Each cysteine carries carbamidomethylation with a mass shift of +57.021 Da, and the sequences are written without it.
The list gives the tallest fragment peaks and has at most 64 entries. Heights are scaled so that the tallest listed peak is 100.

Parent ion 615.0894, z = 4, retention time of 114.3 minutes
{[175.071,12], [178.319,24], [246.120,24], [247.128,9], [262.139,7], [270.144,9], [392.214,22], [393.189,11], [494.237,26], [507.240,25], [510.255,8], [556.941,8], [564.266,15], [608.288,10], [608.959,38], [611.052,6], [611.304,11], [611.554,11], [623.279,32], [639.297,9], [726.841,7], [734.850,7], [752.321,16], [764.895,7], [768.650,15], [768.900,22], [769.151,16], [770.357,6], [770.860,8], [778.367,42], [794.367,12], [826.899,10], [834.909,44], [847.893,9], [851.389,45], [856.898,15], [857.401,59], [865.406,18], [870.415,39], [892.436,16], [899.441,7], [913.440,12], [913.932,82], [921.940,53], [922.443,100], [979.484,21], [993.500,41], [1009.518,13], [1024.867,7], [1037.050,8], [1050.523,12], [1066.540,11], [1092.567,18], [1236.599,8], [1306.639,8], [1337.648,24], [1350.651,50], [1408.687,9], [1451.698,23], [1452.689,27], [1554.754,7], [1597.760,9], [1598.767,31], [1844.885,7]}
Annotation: c(22)++ 1037.050 | b(11)-H2O 913.440 | b(19)-NH3++ 892.436
Plausible peptides:
#1 KGSASTSASGPEAIRETVAAALAIAK (tentative)
Precursor neutral mass: 2456.328 Da
Another precursor seems to contribute: SSISDTWGKLEETFDK, 3+, precursor 614.96. Ions: b(2) 175.071 | y(2) 262.139 | y(4) 510.255 | y(5) 639.297 | y(8) 1009.518 | y(9) 1066.540

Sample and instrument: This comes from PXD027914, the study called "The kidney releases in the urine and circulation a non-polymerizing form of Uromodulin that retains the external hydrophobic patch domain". Sample conditions: organism: Homo sapiens; method: Orbitrap Fusion Lumos, trypsin digest, EThcD. Digestion protease: trypsin. Fragmentation technique: EThcD.